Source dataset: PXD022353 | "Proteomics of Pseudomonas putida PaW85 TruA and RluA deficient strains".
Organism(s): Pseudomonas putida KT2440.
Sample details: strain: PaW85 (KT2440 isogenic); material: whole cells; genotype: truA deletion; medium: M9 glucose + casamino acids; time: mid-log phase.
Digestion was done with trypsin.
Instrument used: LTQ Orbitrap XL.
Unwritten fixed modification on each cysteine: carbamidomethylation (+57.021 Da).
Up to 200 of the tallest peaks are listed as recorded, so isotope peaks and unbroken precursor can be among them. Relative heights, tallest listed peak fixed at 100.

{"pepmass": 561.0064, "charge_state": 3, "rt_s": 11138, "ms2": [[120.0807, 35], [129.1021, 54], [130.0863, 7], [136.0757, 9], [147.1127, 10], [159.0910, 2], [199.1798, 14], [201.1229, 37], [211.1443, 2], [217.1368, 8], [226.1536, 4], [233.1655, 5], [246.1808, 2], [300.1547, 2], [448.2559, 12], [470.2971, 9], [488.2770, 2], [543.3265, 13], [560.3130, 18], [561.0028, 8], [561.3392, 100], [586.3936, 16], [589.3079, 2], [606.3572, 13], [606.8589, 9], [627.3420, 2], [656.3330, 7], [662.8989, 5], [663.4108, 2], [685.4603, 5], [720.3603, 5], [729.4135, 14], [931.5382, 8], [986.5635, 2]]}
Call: DLKLPKDWVVQIVK [99%]
Calculated monoisotopic mass: 1679.9974 Da
Precursor mass error: -0.0 ppm
Matched intensity: 40%
Backbone bonds with an ion: 7 of 13
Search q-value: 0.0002
Source protein: Amino-acid ABC transporter-binding protein YhdW (yhdW, Q88NB5)
Residues: 288-301
Fragment matches: 147.1127 y1 +K; 246.1808 y2 +V; 586.3936 y5 +VQI; 685.4603 y6 +V; 986.5635 y8 +DW; 606.3572 y10++ +PK; 662.8989 y11++ +L; 470.2971 b4; 129.1021 y1-H2O; 130.0863 y1-NH3; 201.1229 a2; 561.0028 prec+++; 159.0910 immonium W; 606.8589 y10++ iso1